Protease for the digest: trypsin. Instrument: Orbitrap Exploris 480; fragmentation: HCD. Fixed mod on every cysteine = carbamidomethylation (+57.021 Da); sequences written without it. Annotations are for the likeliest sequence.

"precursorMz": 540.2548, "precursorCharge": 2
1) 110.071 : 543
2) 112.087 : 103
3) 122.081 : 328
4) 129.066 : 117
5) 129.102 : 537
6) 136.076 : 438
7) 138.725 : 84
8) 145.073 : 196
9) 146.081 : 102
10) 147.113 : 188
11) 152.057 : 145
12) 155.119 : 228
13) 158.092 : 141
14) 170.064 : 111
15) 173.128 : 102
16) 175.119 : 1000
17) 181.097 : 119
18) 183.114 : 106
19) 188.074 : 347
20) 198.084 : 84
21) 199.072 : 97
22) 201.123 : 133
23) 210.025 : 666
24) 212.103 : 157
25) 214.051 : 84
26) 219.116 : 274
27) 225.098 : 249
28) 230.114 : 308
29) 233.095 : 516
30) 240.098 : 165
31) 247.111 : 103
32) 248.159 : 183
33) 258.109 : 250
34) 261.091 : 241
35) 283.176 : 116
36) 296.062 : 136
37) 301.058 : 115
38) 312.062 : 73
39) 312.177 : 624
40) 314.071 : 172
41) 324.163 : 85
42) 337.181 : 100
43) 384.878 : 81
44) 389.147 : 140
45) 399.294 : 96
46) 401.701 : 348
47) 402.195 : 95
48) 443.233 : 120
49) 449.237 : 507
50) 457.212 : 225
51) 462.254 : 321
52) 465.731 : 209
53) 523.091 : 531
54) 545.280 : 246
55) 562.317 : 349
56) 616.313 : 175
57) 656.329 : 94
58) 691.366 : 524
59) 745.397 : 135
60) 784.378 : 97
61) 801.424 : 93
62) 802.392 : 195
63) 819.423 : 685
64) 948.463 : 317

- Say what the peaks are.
  175.119 = y(1)+, 819.423 = y(6)+, 312.177 = y(2)+, 110.071 = immonium H, 691.366 = y(5)+, 233.095 = a(2)+, 449.237 = y(3)+, 562.317 = y(4)+, 401.701 = y(6)-NH3++, 948.463 = y(7)+, 230.114 = EQ-CO internal, 258.109 = EQ internal, 261.091 = b(2)+, 465.731 = y(7)-H2O++, 802.392 = y(6)-NH3+, 240.098 = EQ-H2O internal, 158.092 = y(1)-NH3+, 389.147 = b(3)+, 112.087 = immonium R-NH3, 337.181 = y(5)-H2O++, 801.424 = y(6)-H2O+

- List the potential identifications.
  MEQELHHR [confident, 99%]

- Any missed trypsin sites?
  None were missed.

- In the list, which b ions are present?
  b2 and b3.